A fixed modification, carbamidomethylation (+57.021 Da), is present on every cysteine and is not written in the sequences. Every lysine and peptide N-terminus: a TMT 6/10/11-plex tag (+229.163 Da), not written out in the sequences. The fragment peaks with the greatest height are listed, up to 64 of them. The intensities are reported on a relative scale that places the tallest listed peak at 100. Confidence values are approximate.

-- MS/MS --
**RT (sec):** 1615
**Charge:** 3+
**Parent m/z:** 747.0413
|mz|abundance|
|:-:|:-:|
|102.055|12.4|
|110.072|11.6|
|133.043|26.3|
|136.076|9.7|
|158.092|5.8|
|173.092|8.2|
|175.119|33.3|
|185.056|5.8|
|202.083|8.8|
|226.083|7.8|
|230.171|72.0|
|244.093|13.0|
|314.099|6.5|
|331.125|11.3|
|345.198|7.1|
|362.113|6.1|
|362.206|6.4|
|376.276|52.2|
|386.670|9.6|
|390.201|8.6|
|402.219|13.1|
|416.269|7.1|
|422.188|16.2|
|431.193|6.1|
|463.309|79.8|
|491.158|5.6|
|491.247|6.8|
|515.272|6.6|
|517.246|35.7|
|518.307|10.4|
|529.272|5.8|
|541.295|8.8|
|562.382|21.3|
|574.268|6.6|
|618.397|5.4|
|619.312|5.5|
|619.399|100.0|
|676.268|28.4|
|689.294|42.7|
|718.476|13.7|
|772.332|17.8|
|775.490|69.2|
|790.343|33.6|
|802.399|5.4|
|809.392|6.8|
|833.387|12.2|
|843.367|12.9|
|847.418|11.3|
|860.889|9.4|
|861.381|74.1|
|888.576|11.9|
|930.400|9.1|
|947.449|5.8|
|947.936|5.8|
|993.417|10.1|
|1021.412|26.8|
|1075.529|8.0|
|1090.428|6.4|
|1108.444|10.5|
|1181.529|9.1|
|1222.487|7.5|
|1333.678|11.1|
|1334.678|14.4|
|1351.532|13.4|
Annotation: 376.276 [y_1], 463.309 [y_2], 562.382 [y_3], 619.399 [y_4], 775.490 [y_6], 888.576 [y_7], 402.219 [b_2], 517.246 [b_3], 574.268 [b_4], 689.294 [b_5], 790.343 [b_6], 861.381 [b_7], 1021.412 [b_8], 1108.444 [b_9], 1222.487 [b_10], 1351.532 [b_11], 772.332 [b_6-H2O], 843.367 [b_7-H2O], 1090.428 [b_9-H2O], 833.387 [a_7], 993.417 [a_8], 173.092 [int(TA)], 202.083 [int(SN)], 226.083 [int(NE-H2O)], 244.093 [int(NE)], 331.125 [int(SNE)], 362.113 [int(CSN)], 491.158 [int(CSNE)], 102.055 [immonium E], 133.043 [immonium C(cam)], 230.171 [tag ion]
Peptide call: GDN(deam)GDTACSNEIGVGVSK
P(correct): 99%
Mass error: +8.1 ppm
Intensity explained: 72%
Bonds covered: 15 of 17
Species: Homo sapiens
Order not shown by the fragments: G1-D2, G13-V14

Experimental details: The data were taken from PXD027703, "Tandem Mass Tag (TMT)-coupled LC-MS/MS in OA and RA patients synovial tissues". Origin (species): Homo sapiens. Experimental condition: run type: fraction series; material: synovial tissue; mixed groups: rheumatoid arthritis pools and osteoarthritis pools; extract: high pH reversed-phase peptide fraction. Enzymatic digestion was performed using trypsin. Fragmentation: HCD; instrument: Q Exactive.